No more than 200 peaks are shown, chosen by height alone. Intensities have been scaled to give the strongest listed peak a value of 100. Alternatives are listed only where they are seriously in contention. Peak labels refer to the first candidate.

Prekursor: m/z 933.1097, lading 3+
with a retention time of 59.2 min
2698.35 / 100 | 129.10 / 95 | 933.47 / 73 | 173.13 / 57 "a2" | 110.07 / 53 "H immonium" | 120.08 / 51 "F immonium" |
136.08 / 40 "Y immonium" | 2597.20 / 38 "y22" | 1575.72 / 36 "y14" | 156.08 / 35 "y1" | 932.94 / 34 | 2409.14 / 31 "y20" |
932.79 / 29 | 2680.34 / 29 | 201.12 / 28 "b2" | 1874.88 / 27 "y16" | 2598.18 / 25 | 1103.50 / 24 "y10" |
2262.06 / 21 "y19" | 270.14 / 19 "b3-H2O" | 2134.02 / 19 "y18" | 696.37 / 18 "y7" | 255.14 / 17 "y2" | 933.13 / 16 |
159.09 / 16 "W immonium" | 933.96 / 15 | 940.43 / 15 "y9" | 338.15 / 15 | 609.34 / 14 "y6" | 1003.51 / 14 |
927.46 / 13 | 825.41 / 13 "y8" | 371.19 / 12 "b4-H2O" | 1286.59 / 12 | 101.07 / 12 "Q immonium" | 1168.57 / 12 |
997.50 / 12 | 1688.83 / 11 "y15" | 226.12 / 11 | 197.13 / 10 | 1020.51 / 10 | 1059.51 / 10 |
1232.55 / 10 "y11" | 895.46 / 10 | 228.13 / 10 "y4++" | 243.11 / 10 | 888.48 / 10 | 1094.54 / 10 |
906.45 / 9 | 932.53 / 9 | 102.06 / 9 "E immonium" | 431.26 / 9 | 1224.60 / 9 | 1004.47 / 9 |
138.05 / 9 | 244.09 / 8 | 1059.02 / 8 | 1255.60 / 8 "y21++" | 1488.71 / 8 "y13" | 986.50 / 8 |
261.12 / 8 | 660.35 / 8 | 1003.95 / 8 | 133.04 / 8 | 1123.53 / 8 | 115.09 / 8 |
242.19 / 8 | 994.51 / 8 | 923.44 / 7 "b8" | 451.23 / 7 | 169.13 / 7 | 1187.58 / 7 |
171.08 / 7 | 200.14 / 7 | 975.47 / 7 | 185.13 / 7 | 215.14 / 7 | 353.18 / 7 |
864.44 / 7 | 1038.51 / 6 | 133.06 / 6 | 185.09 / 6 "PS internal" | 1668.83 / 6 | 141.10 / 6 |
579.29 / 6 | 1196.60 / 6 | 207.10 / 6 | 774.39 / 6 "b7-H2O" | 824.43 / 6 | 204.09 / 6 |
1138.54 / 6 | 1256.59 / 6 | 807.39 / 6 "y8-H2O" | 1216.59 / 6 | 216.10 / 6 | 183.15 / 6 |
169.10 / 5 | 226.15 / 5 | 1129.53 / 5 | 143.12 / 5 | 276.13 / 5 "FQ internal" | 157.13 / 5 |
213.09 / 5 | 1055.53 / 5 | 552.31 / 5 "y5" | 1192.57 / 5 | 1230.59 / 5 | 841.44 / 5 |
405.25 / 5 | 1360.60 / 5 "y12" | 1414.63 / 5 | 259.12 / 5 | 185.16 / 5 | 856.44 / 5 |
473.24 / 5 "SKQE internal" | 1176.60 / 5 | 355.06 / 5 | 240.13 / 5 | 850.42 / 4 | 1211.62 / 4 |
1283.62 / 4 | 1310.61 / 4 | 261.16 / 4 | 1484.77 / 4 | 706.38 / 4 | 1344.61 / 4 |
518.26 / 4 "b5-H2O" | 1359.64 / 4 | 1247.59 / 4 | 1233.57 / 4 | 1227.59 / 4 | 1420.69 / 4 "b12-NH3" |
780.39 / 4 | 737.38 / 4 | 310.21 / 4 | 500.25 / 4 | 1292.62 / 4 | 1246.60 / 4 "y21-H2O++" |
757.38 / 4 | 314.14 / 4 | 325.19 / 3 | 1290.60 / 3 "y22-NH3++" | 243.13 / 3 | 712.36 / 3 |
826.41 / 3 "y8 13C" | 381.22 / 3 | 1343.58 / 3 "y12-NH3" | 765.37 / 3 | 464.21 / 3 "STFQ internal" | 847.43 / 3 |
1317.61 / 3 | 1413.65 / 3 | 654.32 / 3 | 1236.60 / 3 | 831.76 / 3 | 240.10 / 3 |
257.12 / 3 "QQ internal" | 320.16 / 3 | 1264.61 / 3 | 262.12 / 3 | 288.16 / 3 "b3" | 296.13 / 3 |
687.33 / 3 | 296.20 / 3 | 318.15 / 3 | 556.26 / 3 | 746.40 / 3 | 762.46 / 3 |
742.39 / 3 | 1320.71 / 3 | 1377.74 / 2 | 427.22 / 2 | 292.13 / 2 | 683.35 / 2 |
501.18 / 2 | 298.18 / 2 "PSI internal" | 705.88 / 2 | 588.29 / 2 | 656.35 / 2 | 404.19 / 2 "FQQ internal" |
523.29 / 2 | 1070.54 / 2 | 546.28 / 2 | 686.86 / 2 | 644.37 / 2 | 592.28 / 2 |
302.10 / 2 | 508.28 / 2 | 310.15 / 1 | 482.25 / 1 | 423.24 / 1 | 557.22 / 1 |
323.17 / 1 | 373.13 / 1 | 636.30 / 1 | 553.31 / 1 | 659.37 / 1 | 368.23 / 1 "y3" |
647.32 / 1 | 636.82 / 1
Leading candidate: SLSTFQQMWISKQEYDESGPSIVH [very high, 99%]
Modified residues: none
Monoisotopic mass: 2796.3065 Da
Precursor mass error: +0.3 ppm
Explained intensity: 39%
Order not shown by the fragments: S1-L2, Q7-M8

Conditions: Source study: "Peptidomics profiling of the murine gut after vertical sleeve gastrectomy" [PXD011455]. Organism: Mus musculus. Recorded for this sample: extract: 80% acetonitrile supernatant, HLB solid phase extraction, reduced and alkylated peptides. The workflow contained no protease digestion step. Measured on Q Exactive.